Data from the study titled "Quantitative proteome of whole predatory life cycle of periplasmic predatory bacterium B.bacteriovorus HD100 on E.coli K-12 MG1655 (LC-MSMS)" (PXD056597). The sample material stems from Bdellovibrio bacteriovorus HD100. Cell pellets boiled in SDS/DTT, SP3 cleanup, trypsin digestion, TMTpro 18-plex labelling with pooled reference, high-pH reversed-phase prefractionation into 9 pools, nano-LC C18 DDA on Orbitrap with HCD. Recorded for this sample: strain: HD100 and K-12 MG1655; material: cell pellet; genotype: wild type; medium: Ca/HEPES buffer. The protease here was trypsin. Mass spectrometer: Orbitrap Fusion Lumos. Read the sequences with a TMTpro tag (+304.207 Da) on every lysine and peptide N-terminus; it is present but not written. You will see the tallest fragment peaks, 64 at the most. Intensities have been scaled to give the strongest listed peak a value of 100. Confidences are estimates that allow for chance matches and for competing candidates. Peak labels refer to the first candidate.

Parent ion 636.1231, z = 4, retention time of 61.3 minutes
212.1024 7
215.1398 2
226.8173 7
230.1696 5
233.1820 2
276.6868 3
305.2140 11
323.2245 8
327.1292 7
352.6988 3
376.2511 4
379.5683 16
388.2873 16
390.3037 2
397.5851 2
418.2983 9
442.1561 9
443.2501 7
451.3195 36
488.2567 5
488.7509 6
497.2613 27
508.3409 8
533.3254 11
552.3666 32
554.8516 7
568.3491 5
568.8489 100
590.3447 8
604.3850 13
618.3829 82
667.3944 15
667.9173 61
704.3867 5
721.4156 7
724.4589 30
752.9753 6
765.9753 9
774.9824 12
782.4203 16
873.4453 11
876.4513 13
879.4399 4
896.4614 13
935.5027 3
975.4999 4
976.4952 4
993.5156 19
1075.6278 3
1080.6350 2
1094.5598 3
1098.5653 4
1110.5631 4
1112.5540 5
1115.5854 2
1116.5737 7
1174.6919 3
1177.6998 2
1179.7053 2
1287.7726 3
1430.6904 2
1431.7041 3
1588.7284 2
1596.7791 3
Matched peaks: {"y1": 451.32, "y2": 552.37, "y2(2+)": 276.69, "y3": 667.39, "y4": 782.42, "y5": 896.46, "y6": 993.52, "y6(2+)": 497.26, "y7": 1094.56, "b1": 418.30, "b2": 533.33, "b3": 590.34, "b4": 704.39, "b5(2+)": 568.85, "b6(2+)": 618.38, "b7(2+)": 667.92, "b8(2+)": 724.46, "b9(2+)": 774.98, "y5-NH3": 879.44, "y6-H2O": 975.50, "y6-NH3": 976.50, "y6-H2O(2+)": 488.26, "y6-NH3(2+)": 488.75, "b9-H2O(2+)": 765.98, "a1": 390.30, "internal PN": 212.10, "internal LT": 215.14, "internal PND": 327.13, "internal PNDD": 442.16, "whole tag": 305.21}
Top hit: IDGNKVVLTPNDDTK (confidence 99%)
Precursor error: +0.1 ppm
Explained intensity: 74%
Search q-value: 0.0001
Stretches of unproven order: none